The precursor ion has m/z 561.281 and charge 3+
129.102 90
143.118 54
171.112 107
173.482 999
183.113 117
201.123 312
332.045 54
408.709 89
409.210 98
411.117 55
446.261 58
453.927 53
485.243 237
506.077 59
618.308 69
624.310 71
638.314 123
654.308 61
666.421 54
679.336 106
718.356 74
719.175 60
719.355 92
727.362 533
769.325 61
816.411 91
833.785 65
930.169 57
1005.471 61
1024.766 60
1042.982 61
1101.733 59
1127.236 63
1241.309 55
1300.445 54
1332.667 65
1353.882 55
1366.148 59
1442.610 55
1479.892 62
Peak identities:
446.261: y4
618.308: y6 +GD
719.355: y7 +T
816.411: y8 +P
408.709: y8 2+
727.362: y14 2+
485.243: y14 3+
129.102: y1-H2O
718.356: y14-H2O 2+
201.123: a2
638.314: PPKEGE internal
Putative peptide: EVPPKEGEPTGDDAIK
Confidence in the match: high, 90%
Other possibilities: none in contention
PTMs: none
Share of listed intensity explained: 38%
Taxon: Chlamydomonas reinhardtii
Measured neutral mass: 1680.821 Da
Order taken from the database: E1-V2, P3-E8, G11-D12, D13-K16

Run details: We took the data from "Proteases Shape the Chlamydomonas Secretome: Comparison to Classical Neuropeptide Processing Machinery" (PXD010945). In terms of species, the sample is from Chlamydomonas reinhardtii. Recorded for this sample: material: soluble secretome of mating gametes; extract: SDS-PAGE gel slice, tryptic digest. Digest: trypsin. The fragmentation method was HCD, and the measurements were made on Orbitrap Fusion.